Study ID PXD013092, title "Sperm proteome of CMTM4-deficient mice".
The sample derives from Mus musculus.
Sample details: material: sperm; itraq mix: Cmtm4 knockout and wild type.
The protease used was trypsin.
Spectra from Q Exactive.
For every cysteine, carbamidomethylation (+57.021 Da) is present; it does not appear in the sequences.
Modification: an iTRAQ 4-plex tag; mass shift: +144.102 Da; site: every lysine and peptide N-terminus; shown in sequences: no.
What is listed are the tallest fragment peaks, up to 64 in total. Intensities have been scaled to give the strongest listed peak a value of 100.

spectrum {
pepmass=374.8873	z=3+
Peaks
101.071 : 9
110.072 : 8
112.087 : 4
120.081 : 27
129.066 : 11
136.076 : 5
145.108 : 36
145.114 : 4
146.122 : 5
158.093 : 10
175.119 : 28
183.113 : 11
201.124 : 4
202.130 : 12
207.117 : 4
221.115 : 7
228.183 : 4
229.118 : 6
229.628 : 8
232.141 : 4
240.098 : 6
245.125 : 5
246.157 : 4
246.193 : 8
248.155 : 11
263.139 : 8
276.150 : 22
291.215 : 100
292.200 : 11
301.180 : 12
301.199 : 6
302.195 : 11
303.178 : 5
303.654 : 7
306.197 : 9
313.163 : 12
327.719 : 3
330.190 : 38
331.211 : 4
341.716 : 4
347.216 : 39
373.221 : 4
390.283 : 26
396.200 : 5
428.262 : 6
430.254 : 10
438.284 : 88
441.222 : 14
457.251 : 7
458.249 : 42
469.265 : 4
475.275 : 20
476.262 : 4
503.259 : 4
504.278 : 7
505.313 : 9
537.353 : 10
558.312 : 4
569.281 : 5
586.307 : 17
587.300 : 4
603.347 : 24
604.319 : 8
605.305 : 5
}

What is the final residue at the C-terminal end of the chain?
That is lysine (K).

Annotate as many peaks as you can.
291.215	y(1)
438.284	y(2)
537.353	y(3)
202.130	b(1)
330.190	b(2)
458.249	b(3)
586.307	b(4)
313.163	b(2)-NH3
441.222	b(3)-NH3
569.281	b(4)-NH3
302.195	a(2)
430.254	a(3)
558.312	a(4)
503.259	QQVF internal
101.071	Q immonium
120.081	F immonium
145.108	whole tag

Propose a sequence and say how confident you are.
GQQQVFK
Assignment confidence: 0.99

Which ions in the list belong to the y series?
y1, y2 and y3.

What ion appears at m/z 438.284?
The peak at m/z 438.284 is assigned to y(2), which represents the last 2 residues (FK), charge 1+.

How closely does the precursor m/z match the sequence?
The error is -3.2 ppm, given a calculated m/z of 374.8885.